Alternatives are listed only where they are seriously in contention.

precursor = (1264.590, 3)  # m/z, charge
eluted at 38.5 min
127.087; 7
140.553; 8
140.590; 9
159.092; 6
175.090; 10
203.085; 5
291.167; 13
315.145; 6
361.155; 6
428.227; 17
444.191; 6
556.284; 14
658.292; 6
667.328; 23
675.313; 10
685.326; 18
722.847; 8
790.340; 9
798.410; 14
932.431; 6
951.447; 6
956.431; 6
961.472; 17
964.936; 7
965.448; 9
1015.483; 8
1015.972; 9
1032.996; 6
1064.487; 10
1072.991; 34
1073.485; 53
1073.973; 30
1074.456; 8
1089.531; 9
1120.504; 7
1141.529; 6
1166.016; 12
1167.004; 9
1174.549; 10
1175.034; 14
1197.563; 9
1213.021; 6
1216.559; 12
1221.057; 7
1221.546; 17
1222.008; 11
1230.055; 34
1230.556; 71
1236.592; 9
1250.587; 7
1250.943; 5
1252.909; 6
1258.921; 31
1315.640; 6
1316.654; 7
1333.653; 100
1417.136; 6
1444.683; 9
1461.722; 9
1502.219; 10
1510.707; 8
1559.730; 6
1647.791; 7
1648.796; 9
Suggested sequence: AMGTTNVDSSRFKDSMSITDWQPFQYLEQHGSK [0.99]
Mods: none; Theoretical neutral mass: 3790.7356 Da; Bonds covered: 19 of 32; Protein: Peptidase M16 domain protein (Amuc_0576, B2UPD6); Measured neutral mass: 3790.748 Da; Order not fixed by the main ion series: A1-M2, G3-T4, T5-V7, S9-R11, F12-D14, S15-I18, G31-K33
Labelled peaks:
127.087; 7 [?]
140.553; 8 [?]
140.590; 9 [?]
159.092; 6 [W immonium]
175.090; 10 [a2]
203.085; 5 [b2]
291.167; 13 [y3]
315.145; 6 [int. WQ]
361.155; 6 [b4]
428.227; 17 [y4]
444.191; 6 [b5-H2O]
556.284; 14 [y5]
658.292; 6 [b7-NH3]
667.328; 23 [y11(2+)]
675.313; 10 [b7]
685.326; 18 [y6]
722.847; 8 [y12-NH3(2+)]
790.340; 9 [b8]
798.410; 14 [y7]
932.431; 6 [y15(2+)]
951.447; 6 [?]
956.431; 6 [b18-NH3(2+)]
961.472; 17 [y8]
964.936; 7 [b18(2+)]
965.448; 9 [?]
1015.483; 8 [b19(2+)]
1015.972; 9 [?]
1032.996; 6 [?]
1064.487; 10 [b20-NH3(2+)]
1072.991; 34 [b20(2+)]
1073.485; 53 [b20(2+) isotope]
1073.973; 30 [?]
1074.456; 8 [?]
1089.531; 9 [y9]
1120.504; 7 [b11]
1141.529; 6 [y19(2+)]
1166.016; 12 [b21(2+)]
1167.004; 9 [?]
1174.549; 10 [?]
1175.034; 14 [?]
1197.563; 9 [?]
1213.021; 6 [?]
1216.559; 12 [?]
1221.057; 7 [b22-H2O(2+)]
1221.546; 17 [b22-NH3(2+)]
1222.008; 11 [?]
1230.055; 34 [b22(2+)]
1230.556; 71 [b22(2+) isotope]
1236.592; 9 [y10]
1250.587; 7 [?]
1250.943; 5 [?]
1252.909; 6 [?]
1258.921; 31 [prec-NH3(3+)]
1315.640; 6 [y11-H2O]
1316.654; 7 [y11-H2O isotope]
1333.653; 100 [y11]
1417.136; 6 [?]
1444.683; 9 [y12-NH3]
1461.722; 9 [y12]
1502.219; 10 [?]
1510.707; 8 [b14]
1559.730; 6 [?]
1647.791; 7 [y13]
1648.796; 9 [y13 isotope]

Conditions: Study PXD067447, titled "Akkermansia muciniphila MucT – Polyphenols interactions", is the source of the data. Material from Akkermansia muciniphila ATCC BAA-835 was analysed. Conditions of this sample: strain: MucT (ATCC BAA-835); material: cells; medium: basal medium; treatment: vehicle control; time: 21 h. Cleaved with trypsin. The peptide ions were fragmented by HCD; the mass spectrometer was Orbitrap Exploris 480.